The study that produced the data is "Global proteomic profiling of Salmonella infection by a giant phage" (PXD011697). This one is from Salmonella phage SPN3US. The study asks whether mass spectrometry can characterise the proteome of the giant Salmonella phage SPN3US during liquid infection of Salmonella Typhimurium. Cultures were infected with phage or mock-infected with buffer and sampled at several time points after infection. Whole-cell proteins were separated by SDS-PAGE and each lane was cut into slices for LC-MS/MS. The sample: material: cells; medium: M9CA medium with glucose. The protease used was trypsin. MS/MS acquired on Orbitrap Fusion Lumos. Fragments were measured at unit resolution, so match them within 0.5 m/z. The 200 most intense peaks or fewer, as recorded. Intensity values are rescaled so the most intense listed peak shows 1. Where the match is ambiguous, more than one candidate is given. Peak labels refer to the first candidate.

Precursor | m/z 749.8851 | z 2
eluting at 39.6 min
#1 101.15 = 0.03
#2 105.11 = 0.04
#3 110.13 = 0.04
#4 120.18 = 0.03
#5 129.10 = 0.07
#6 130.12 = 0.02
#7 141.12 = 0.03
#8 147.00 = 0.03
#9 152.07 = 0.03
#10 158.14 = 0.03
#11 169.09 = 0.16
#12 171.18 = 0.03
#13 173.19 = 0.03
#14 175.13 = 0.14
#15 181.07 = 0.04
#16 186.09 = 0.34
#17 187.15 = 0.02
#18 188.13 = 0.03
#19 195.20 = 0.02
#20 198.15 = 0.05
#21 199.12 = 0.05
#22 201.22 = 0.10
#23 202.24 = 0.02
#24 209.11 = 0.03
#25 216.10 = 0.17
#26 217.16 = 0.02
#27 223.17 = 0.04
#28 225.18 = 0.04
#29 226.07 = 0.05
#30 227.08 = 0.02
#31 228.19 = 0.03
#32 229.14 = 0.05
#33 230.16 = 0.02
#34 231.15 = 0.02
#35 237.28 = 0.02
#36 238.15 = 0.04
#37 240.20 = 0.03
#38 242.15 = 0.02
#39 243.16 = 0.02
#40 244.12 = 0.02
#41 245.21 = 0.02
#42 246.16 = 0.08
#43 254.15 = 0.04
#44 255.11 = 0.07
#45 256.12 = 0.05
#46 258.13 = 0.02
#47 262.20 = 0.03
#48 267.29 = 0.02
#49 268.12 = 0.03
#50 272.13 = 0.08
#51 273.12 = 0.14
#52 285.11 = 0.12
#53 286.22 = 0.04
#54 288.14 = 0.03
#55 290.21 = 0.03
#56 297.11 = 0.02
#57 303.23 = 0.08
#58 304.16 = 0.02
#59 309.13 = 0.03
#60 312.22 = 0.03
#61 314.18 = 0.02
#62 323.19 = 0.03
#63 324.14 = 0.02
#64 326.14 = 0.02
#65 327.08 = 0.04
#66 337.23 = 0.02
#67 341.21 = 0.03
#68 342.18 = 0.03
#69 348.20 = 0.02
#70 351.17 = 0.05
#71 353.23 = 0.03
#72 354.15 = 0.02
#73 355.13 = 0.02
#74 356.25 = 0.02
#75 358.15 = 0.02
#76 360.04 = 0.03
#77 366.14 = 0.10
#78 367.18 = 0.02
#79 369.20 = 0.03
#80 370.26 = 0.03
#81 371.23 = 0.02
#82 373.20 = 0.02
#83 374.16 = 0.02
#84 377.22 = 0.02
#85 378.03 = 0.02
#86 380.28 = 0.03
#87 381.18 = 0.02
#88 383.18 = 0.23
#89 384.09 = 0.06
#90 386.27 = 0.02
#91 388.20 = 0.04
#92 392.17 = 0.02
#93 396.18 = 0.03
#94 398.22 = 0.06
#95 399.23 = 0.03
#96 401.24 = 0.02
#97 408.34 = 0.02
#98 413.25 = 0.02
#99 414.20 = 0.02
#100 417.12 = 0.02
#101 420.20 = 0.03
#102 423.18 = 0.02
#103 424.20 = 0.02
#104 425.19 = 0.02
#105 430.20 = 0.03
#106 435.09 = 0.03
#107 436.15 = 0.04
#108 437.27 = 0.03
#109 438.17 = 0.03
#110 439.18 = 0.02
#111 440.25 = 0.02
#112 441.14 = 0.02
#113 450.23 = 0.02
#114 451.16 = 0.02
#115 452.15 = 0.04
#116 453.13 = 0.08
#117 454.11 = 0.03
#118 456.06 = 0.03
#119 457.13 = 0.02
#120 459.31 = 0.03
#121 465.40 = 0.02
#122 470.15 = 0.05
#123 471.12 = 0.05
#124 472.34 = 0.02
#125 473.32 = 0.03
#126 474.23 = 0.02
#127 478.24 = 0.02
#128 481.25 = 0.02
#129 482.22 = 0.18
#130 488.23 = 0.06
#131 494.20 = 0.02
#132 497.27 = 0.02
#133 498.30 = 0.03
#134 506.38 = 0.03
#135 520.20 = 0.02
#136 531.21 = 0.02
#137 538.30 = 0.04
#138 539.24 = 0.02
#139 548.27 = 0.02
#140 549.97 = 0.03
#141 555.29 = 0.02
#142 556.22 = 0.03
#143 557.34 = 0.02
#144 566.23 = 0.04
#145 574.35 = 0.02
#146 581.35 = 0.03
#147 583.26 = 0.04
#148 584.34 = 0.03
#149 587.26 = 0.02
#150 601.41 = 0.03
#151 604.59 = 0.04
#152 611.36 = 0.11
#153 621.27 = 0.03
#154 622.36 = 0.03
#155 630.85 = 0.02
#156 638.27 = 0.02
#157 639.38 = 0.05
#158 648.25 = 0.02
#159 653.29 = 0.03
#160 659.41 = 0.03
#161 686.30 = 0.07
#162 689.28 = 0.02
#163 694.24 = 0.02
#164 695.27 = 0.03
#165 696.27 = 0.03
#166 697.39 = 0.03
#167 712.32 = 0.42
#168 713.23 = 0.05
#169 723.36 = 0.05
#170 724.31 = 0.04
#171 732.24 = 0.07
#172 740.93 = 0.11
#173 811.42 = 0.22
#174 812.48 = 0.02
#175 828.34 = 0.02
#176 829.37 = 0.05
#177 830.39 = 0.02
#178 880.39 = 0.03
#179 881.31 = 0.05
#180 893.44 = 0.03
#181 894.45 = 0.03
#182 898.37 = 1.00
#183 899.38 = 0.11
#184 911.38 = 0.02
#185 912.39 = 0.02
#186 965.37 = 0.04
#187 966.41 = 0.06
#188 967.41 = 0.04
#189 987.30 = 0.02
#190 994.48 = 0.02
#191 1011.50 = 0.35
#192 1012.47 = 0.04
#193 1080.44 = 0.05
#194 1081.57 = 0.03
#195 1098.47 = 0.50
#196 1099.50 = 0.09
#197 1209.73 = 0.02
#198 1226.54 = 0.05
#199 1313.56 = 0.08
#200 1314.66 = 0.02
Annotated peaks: 175.13 = y1 +R; 246.16 = y2 +A; 482.22 = y4 +VH; 611.36 = y5 +E; 712.32 = y6 +T; 811.42 = y7 +V; 898.37 = y8 +S; 1011.50 = y9 +I; 1098.47 = y10 +S; 186.09 = b2 +GQ; 273.12 = b3 +S; 401.24 = b4 +Q; 488.23 = b5 +S; 366.14 = y3-NH3; 695.27 = y6-NH3; 880.39 = y8-H2O; 994.48 = y9-NH3; 169.09 = b2-NH3; 255.11 = b3-H2O; 470.15 = b5-H2O; 471.12 = b5-NH3; 583.26 = b6-H2O; 383.18 = y3 or b4-H2O; 740.93 = p-H2O++; 110.13 = H immonium; 367.18 = y3-NH3 isotope; 713.23 = y6 isotope; 812.48 = y7 isotope; 899.38 = y8 isotope; 1012.47 = y9 isotope
Hits:
  GQSQSISVTEVHAR, probability 0.99
Calculated mass: 1497.7536 Da
Precursor error: +1.4 ppm
Observed mass: 1497.756 Da
Order taken from the database: G1-Q2, V11-H12